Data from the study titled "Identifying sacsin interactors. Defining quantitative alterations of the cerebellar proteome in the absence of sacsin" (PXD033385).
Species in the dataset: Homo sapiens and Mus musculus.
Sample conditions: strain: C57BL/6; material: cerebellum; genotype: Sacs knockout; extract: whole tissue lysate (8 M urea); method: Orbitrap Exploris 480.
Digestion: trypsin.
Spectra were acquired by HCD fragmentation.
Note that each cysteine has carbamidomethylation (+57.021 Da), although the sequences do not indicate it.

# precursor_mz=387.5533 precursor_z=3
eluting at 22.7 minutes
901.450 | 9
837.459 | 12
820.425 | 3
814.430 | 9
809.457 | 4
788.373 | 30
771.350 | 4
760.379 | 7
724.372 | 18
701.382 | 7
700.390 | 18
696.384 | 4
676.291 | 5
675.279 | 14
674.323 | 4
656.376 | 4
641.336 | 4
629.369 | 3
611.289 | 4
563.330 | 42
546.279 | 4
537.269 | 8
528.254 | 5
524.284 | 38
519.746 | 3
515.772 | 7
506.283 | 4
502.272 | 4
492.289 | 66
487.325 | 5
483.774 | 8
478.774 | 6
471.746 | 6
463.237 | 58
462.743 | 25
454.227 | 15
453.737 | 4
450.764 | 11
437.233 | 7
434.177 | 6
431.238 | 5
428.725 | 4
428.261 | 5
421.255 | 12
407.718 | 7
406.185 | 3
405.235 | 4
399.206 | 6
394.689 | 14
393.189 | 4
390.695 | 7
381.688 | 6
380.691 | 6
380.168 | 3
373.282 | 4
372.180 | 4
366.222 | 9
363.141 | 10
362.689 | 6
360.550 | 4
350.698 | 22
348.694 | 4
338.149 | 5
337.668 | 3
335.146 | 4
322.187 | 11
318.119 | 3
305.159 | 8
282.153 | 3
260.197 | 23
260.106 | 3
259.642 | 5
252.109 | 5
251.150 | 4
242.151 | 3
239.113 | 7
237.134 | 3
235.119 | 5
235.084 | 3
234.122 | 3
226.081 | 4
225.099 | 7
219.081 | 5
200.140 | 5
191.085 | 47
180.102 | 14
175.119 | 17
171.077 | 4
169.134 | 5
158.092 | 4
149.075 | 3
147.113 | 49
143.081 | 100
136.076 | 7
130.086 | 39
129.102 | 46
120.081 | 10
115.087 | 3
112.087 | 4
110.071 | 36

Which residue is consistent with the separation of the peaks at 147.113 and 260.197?
Peak-to-peak difference 113.084; matches leucine or isoleucine (L/I), residue mass 113.084.

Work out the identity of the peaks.
112.087 (imm R-17), 129.102 (y1-18), 130.086 (y1-17), 147.113 (y1), 260.197 (y2), 337.668 (b5^2), 366.222 (precursor-64^3), 373.282 (y3), 394.689 (b6^2), 450.764 (y7^2), 487.325 (y4), 515.772 (y8-17^2), 524.284 (y8^2), 528.254 (b4-18), 546.279 (b4), 674.323 (b5), 724.372 (b6-64), 760.379 (a6), 771.350 (b6-17), 788.373 (b6), 837.459 (b7-64), 901.450 (b7)

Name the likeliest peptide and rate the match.
LM[Oxidation]REQNILK
How sure: 99%
Not ruled out: none
Apparently also in the isolation window: SMQNHAAVFR/3 at m/z 387.53, with 175.119 (y1), 219.081 (b2), 322.187 (y2), 421.255 (y3), 492.289 (y4), 563.330 (y5), 700.390 (y6), 814.430 (y7)